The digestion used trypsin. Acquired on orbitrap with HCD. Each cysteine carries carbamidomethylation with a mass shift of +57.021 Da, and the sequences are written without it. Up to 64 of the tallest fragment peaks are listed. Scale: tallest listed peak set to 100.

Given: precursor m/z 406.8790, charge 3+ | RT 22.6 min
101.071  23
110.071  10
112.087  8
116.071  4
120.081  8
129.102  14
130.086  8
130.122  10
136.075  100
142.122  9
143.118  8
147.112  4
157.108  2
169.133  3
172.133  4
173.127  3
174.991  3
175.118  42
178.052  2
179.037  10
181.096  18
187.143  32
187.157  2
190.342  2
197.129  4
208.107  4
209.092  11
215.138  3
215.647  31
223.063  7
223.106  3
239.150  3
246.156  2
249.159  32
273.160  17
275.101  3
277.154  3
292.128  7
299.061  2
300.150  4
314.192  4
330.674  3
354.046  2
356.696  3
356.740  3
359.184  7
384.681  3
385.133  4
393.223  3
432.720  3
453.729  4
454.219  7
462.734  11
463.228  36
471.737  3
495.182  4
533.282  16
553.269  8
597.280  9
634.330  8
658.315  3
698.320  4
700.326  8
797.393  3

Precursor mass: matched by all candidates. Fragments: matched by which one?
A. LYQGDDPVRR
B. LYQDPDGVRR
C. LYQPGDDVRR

Best fit: C
The b and y ions that match come to 5 for A, 5 for B and 8 for C.

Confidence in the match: 0.99
Annotation: 175.118 [y1]; 215.647 [y3++]; 273.160 [y4++]; 330.674 [y5++]; 359.184 [y6++]; 471.737 [y8++]; 553.269 [y9++]; 277.154 [b2]; 157.108 [y1-H2O]; 314.192 [y2-NH3]; 797.393 [y7-NH3]; 462.734 [y8-H2O++]; 463.228 [y8-NH3++]; 249.159 [a2]; 292.128 [int YQ]; 385.133 [int PGDD]; 101.071 [imm Q]; 112.087 [imm R-NH3]; 136.075 [imm Y]